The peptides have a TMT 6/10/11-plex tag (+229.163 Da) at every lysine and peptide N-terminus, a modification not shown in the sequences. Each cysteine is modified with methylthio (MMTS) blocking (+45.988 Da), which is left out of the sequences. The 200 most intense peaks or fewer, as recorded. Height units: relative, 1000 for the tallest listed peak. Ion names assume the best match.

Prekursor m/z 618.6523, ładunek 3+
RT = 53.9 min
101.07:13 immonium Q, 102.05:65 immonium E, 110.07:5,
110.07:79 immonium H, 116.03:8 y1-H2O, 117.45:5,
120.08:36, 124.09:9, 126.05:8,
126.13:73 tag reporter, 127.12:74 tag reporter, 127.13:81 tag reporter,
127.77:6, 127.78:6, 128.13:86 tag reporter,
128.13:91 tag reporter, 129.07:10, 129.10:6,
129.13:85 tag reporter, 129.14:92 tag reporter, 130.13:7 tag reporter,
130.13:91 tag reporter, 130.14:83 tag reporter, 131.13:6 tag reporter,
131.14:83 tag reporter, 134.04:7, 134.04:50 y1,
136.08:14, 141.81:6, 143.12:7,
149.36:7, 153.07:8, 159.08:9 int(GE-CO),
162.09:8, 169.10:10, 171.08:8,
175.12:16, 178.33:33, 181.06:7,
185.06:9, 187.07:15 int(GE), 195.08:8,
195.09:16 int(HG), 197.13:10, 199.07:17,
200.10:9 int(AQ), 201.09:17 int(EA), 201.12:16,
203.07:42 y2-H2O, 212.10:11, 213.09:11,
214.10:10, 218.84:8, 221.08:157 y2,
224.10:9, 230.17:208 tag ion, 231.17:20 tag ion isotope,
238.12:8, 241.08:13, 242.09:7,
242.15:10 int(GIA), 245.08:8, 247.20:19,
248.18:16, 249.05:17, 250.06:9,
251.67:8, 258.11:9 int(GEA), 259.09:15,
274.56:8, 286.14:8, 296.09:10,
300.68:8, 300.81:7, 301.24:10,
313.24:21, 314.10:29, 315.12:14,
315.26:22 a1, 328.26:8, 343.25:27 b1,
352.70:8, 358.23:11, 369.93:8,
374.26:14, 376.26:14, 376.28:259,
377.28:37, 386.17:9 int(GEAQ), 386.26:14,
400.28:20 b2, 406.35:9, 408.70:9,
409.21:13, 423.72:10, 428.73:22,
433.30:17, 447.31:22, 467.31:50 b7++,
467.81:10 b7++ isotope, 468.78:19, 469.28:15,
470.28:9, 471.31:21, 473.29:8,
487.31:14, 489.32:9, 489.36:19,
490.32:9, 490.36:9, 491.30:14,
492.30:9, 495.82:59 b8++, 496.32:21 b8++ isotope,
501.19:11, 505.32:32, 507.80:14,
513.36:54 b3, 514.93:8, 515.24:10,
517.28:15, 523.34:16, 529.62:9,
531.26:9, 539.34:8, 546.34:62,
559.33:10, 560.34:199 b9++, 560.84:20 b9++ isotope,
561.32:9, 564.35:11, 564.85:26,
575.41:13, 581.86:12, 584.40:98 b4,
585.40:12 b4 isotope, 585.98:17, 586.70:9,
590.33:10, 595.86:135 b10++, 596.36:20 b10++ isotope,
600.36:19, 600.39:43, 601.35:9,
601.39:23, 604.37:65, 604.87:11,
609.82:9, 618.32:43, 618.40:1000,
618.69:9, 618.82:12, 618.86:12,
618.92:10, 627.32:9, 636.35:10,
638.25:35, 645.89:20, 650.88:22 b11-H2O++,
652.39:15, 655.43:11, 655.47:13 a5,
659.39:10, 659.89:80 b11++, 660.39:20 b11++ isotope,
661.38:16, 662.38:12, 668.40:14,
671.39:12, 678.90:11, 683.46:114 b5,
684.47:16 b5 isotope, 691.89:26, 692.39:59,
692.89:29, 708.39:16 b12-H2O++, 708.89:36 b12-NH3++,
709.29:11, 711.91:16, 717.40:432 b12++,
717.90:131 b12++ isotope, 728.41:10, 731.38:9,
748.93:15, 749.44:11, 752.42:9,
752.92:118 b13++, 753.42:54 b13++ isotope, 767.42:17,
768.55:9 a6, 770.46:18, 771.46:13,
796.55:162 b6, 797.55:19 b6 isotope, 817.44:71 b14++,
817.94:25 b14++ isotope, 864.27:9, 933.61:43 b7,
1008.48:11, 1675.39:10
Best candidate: LGIAVIHGEAQDAESD, almost certain
PTMs: only the fixed ones | Calculated monoisotopic mass: 1852.9370 Da | Precursor mass error: -1.0 ppm | Intensity explained: 54% | Backbone bonds with an ion: 15 of 15 | Protein's organism: Mus musculus | Cleavage: one end was not made by the enzyme | Order not fixed by the main ion series: none

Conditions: This one is from Mus musculus. Sample conditions: strain: C57BL/6J; material: quadriceps muscle; extract: TiO2 phosphopeptide enrichment (acetyl-lysine flow-through); sex: female; mixed groups: young, aged, aged + Corylin, pooled reference. The protease here was trypsin. The mass spectrometer used for acquisition was Orbitrap Fusion Lumos.